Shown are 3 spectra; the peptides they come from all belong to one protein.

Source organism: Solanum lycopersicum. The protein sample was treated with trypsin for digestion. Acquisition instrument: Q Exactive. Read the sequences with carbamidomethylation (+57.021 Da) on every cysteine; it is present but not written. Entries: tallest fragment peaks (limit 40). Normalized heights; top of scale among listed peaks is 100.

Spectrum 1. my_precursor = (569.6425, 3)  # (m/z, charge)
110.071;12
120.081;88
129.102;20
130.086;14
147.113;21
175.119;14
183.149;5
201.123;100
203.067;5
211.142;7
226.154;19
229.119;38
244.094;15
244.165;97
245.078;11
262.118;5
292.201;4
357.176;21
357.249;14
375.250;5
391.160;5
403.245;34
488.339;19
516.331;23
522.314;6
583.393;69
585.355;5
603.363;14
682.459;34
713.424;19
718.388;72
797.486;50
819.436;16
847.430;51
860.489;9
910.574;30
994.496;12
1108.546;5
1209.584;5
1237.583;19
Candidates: {"RVFISDEFNELLPK": "99%"}
Matched peaks:
- b2-NH3++, 120.081
- y1-H2O, 129.102
- y1-NH3, 130.086
- y1, 147.113
- int(LP-CO), 183.149
- int(IS), 201.123
- int(SD), 203.067
- int(LP), 211.142
- y2-H2O, 226.154
- int(NE), 244.094
- y2, 244.165
- int(DE), 245.078
- int(FN), 262.118
- int(NEL), 357.176
- y3, 357.249
- a3, 375.250
- int(EFN), 391.160
- b3, 403.245
- b4, 516.331
- b5-H2O, 585.355
- b5, 603.363
- y6, 713.424
- b6, 718.388
- a7, 819.436
- b7, 847.430
- y7, 860.489
- b8, 994.496
- b9, 1108.546
- a10, 1209.584
- b10, 1237.583

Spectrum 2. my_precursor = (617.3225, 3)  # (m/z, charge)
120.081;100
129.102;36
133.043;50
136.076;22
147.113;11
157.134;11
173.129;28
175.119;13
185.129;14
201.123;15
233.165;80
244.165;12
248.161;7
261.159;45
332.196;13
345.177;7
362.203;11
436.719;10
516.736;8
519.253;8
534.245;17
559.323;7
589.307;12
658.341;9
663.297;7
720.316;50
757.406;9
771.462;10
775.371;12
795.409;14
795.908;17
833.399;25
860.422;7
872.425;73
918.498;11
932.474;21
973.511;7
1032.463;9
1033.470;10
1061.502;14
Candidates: {"FLALTDKEVLGEGDNTK": "99%"}
Matched peaks:
- imm F, 120.081
- y1-H2O, 129.102
- y1, 147.113
- int(LA-CO), 157.134
- int(LA), 185.129
- a2, 233.165
- y2, 248.161
- b2, 261.159
- b3, 332.196
- y3-NH3, 345.177
- y3, 362.203
- y5, 534.245
- y6, 663.297
- y7, 720.316
- y15++, 795.409
- y15++ 13C, 795.908
- y8, 833.399
- b8, 918.498
- y9, 932.474
- y10, 1061.502

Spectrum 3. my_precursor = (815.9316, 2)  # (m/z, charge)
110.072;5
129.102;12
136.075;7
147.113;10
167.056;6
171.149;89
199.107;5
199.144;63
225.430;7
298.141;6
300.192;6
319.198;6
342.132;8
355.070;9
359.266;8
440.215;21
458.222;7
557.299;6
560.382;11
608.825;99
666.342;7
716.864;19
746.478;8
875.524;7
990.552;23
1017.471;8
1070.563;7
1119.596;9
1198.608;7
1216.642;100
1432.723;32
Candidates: {"VVTDPEDESVKLTAK": "99%"}
Matched peaks:
- y1-H2O, 129.102
- y1, 147.113
- a2, 171.149
- b2, 199.144
- b3, 300.192
- y3, 319.198
- int(DPE), 342.132
- y5, 560.382
- y11++, 608.825
- y12++, 666.342
- y13++, 716.864
- y7, 746.478
- y8, 875.524
- y9, 990.552
- y10, 1119.596
- y11, 1216.642
- y13, 1432.723

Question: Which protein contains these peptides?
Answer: Endoplasmin homolog (LOC101265819, A0A3Q7GBI5).

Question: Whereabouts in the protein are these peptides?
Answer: FLALTDKEVLGEGDNTK (121-137), RVFISDEFNELLPK (426-439), VVTDPEDESVKLTAK (727-741).

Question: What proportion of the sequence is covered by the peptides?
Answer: 6% coverage, from 46 of 812 residues.